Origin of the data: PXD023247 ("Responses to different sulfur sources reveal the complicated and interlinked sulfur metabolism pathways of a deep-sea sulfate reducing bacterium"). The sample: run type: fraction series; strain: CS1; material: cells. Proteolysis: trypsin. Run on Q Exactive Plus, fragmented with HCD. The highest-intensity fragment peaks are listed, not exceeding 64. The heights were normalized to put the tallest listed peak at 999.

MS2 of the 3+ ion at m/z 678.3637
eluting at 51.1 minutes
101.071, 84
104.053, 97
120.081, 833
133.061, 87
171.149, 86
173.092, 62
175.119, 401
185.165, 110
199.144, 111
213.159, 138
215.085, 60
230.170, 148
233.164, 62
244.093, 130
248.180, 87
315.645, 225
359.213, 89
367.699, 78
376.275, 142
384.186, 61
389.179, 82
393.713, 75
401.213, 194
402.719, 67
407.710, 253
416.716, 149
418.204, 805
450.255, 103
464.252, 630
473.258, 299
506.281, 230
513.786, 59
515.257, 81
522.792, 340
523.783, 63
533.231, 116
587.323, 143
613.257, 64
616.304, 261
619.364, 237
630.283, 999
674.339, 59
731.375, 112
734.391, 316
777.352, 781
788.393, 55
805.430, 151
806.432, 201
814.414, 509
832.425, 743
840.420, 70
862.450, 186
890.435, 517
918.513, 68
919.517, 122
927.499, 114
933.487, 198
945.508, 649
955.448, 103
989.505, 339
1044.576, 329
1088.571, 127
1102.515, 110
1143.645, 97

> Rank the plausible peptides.
1) [TMT6plex]-ELDSGTIVVLFPDGGER [99%]

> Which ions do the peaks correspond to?
imm. F 120.081 | int VV-CO 171.149 | y1 175.119 | int IV-CO 185.165 | int VV 199.144 | int IV 213.159 | tag ion 230.170 | int GGE 244.093 | y6++ 315.645 | b1 359.213 | y7++ 389.179 | y4 418.204 | y5 533.231 | b3 587.323 | y6-NH3 613.257 | y6 630.283 | b5 731.375 | y7 777.352 | b6-H2O 814.414 | b6 832.425 | y8 890.435 | b7-H2O 927.499 | b7 945.508 | y9 989.505 | b8 1044.576 | y10 1088.571 | b9 1143.645